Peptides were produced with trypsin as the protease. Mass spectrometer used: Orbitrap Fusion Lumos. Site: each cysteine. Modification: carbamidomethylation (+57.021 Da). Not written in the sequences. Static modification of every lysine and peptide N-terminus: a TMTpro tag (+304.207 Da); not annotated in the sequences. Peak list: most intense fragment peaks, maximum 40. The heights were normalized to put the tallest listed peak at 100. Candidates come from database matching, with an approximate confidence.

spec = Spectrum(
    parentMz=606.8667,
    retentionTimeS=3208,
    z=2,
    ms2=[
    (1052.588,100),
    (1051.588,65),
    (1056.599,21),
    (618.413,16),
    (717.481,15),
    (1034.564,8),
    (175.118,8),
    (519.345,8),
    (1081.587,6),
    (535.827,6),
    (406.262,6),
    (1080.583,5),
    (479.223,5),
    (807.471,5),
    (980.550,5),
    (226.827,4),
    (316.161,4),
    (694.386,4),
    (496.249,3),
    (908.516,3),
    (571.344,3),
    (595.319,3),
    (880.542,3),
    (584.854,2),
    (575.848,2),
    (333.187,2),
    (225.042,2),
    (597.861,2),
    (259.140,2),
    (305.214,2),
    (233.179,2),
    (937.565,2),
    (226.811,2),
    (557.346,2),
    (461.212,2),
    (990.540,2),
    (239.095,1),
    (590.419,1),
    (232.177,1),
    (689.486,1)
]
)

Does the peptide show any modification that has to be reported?
None.

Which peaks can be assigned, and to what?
{"y1": 175.12, "y2-NH3": 259.14, "intact tag": 305.21, "y3-NH3": 316.16, "y3": 333.19, "b1": 406.26, "y4-NH3": 479.22, "y4": 496.25, "b2": 519.35, "a3": 590.42, "y5": 595.32, "prec-H2O²⁺": 597.86, "b3": 618.41, "a4": 689.49, "y6": 694.39, "b4": 717.48, "y7": 807.47, "b5": 880.54, "b6": 937.57}

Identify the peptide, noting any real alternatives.
1. TIVVYGTR (prob. 99%)